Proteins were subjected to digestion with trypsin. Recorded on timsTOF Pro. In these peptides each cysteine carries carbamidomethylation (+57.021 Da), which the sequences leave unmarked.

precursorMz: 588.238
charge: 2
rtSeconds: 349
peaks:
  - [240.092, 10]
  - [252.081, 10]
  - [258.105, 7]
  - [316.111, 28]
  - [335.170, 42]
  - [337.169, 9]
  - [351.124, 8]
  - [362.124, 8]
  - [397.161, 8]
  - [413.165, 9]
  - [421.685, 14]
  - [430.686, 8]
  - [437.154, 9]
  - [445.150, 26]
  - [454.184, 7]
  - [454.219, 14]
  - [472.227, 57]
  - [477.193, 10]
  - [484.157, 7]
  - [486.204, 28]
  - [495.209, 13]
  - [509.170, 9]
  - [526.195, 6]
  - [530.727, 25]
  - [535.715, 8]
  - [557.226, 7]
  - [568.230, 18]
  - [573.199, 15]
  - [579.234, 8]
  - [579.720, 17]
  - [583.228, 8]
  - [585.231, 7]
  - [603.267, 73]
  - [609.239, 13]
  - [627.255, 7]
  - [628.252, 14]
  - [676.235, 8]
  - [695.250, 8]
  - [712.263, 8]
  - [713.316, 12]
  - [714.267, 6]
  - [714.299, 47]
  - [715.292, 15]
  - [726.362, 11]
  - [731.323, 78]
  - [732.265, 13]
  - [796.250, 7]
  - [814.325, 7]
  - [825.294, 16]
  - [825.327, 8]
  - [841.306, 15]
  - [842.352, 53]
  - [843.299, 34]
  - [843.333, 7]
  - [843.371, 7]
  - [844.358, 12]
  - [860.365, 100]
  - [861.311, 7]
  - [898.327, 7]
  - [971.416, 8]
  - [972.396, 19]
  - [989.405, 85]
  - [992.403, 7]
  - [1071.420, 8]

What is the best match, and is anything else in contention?
#1 DAEEQMHGMK	0.99

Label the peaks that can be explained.
int. EQ-H2O 240.092
int. EQ 258.105
b3 316.111
y3 335.170
int. QMH 397.161
y7-H2O++ 421.685
y7++ 430.686
b4 445.150
int. QMHG 454.184
y4-H2O 454.219
y4 472.227
y8-H2O++ 486.204
y8++ 495.209
y9++ 530.727
precursor-H2O++ 579.234
precursor-NH3++ 579.720
y5 603.267
y6-NH3 714.299
y6 731.323
b7 841.306
y7-H2O 842.352
y7-NH3 843.333
y7 860.365
b8 898.327
y8 989.405

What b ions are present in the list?
b3, b4, b7 and b8.

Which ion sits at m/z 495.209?
Identity of m/z 495.209: y8++ - the last 8 residues (EEQMHGMK), charge 2+.